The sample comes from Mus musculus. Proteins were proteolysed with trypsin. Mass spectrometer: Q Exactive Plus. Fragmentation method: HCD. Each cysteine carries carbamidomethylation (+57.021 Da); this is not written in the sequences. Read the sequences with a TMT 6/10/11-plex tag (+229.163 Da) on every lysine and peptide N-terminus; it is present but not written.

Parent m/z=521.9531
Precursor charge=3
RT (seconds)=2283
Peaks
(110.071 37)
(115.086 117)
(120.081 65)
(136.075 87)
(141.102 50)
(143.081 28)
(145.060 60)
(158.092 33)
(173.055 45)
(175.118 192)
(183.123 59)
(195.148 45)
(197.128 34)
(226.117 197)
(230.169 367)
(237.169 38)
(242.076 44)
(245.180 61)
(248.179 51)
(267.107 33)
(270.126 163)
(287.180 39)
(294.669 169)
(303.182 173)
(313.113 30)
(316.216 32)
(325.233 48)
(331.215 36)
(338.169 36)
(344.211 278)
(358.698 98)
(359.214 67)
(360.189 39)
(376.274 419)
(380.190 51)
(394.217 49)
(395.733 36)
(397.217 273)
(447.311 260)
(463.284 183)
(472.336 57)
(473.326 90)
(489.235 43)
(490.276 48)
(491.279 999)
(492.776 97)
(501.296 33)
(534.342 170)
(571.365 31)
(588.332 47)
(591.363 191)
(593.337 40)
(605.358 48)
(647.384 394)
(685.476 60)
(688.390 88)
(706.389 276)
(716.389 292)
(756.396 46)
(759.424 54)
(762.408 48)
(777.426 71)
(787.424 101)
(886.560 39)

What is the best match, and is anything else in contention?
  NFPQAAN(deam)GSAK: very high

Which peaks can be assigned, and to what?
internal-AA-28 115.086, Imm-F 120.081, internal-AA 143.081, internal-GS 145.060, internal-N(deam)G 173.055, internal-PQ 226.117, tag ion 230.169, y4-18^2 287.180, a1 316.216, b1 344.211, y1 376.274, y2 447.311, a2 463.284, b2 491.279, y3 534.342, b3 588.332, y4 591.363, a4 688.390, y5 706.389, b4 716.389, y6 777.426, b5 787.424